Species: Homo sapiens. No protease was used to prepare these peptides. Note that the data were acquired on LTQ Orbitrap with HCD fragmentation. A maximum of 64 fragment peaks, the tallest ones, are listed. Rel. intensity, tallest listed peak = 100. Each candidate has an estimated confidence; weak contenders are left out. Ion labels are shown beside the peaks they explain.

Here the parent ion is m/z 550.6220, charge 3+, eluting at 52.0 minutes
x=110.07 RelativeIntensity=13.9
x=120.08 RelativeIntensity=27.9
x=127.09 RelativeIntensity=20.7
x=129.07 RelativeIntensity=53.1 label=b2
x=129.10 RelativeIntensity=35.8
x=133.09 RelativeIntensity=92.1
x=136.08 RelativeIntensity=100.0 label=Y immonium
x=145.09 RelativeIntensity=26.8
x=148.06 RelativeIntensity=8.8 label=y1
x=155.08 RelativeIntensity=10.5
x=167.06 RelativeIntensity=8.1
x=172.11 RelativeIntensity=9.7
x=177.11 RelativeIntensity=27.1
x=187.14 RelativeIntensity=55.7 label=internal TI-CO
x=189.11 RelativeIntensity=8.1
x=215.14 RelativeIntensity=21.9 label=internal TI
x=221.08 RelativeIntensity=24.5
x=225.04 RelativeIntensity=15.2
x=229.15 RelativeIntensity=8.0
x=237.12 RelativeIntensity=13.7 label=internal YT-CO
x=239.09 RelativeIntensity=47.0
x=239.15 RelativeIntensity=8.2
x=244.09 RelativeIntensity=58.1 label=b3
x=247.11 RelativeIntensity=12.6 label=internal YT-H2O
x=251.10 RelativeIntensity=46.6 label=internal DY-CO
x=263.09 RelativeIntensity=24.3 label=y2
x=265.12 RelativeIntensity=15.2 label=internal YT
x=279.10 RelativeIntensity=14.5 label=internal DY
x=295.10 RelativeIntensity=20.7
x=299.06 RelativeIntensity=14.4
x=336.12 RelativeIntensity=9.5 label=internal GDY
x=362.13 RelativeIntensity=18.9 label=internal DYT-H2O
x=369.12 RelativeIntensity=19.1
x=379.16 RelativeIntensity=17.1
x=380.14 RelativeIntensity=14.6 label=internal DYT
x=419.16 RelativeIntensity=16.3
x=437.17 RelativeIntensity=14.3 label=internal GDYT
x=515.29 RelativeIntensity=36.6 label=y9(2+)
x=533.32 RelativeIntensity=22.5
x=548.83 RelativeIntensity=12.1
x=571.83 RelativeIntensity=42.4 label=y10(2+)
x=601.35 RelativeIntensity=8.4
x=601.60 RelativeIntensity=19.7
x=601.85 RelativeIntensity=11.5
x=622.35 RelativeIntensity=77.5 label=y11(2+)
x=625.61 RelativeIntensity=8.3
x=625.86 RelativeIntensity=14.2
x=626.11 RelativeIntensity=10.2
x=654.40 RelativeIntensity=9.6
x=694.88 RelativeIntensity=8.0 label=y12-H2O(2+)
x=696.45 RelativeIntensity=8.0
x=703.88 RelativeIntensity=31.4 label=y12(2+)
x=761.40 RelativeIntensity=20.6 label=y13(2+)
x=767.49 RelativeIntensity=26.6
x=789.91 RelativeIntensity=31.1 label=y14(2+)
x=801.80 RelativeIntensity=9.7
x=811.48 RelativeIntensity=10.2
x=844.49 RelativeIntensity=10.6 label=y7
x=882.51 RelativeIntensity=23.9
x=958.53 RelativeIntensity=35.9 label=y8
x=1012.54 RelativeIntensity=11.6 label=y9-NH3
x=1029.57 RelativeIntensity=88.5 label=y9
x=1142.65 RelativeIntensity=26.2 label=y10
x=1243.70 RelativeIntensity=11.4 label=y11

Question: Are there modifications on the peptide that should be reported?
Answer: No modifications to list.

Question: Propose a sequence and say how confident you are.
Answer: AGDYTIANARKLIDE
ID confidence: 0.99

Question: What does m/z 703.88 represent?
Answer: The peak at m/z 703.88 belongs to y12(2+), i.e. the last 12 residues (YTIANARKLIDE), charge 2+.

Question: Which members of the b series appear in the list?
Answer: b2 and b3.